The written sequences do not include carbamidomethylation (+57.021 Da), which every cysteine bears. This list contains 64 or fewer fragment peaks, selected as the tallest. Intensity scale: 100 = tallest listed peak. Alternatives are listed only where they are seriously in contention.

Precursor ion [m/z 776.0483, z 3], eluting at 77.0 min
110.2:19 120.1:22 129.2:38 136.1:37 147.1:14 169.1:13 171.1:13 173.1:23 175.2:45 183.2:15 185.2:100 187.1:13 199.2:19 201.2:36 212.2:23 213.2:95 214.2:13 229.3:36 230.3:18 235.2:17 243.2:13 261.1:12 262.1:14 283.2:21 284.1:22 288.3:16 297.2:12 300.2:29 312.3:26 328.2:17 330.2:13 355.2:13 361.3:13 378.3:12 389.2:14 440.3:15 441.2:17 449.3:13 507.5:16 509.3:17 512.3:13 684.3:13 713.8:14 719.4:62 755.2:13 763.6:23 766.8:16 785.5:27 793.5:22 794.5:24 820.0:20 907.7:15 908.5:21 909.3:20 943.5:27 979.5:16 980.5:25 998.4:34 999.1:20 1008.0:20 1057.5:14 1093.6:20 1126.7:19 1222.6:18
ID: IVVEAFDDPDVKNVTCYVSR (high)
Molecular formula: C102H160N26O34S | Calculated mass: 2325.1311 Da | Order taken from the database: I1-V2, F6-D8, P9-V11, N13-V14, C16-Y17
Labelled peaks: imm. F (120.1) | imm. Y (136.1) | y1 (175.2) | a2 (185.2) | b2 (213.2) | y2 (262.1) | b3 (312.3) | y3 (361.3) | b4 (441.2) | b5 (512.3) | y5 (684.3) | y12^2 (719.4) | y6 (785.5) | y16^2 (943.5) | y8-H2O (980.5) | y8 (998.4) | y17^2 (1008.0) | y18^2 (1057.5) | y9 (1126.7)

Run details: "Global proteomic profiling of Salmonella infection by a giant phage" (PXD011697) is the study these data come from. Experimental condition: organism: Salmonella enterica serovar Typhimurium; material: cells; medium: M9CA medium with glucose. Proteins were cut into peptides with trypsin. For these measurements the instrument was Orbitrap Fusion Lumos. MS2 resolution: low (0.5 m/z tolerance).